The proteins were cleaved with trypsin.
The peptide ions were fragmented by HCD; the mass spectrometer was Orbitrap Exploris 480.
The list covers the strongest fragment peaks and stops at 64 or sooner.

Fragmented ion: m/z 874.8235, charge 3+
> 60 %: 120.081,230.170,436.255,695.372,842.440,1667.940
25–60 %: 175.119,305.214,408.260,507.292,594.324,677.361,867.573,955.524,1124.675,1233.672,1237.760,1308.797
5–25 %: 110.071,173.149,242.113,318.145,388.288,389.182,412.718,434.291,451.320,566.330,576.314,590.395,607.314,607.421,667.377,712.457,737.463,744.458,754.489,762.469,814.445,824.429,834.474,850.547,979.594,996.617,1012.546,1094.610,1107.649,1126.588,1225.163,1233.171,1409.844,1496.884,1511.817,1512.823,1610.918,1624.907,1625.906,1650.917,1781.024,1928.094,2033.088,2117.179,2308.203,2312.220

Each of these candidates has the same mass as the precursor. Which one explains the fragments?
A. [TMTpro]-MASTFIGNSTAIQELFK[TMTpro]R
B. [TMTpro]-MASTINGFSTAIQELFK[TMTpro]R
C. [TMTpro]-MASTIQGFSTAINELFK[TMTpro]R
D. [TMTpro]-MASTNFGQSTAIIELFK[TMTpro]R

Answer: A
The counts of b and y ions that match are 24 for A, 17 for B, 12 for C and 11 for D.

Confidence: confident, 98%
Peak identities: 120.08 = imm(F), 175.12 = y1, 305.21 = cleaved tag, 408.26 = a1, 434.29 = y4^2+, 436.26 = b1, 507.29 = b2, 566.33 = a3, 576.31 = b3-H2O, 590.40 = y2-NH3, 594.32 = b3, 607.42 = y2, 667.38 = a4, 677.36 = b4-H2O, 695.37 = b4, 737.46 = y3-NH3, 754.49 = y3, 814.45 = a5, 824.43 = b5-H2O, 834.47 = y12^2+, 842.44 = b5, 850.55 = y4-NH3, 867.57 = y4, 955.52 = b6, 979.59 = y5-NH3, 996.62 = y5, 1012.55 = b7, 1107.65 = y6-NH3, 1124.68 = y6, 1126.59 = b8, 1237.76 = y7, 1308.80 = y8, 1409.84 = y9, 1496.88 = y10, 1610.92 = y11, 1650.92 = y12-NH3, 1667.94 = y12, 1781.02 = y13, 1928.09 = y14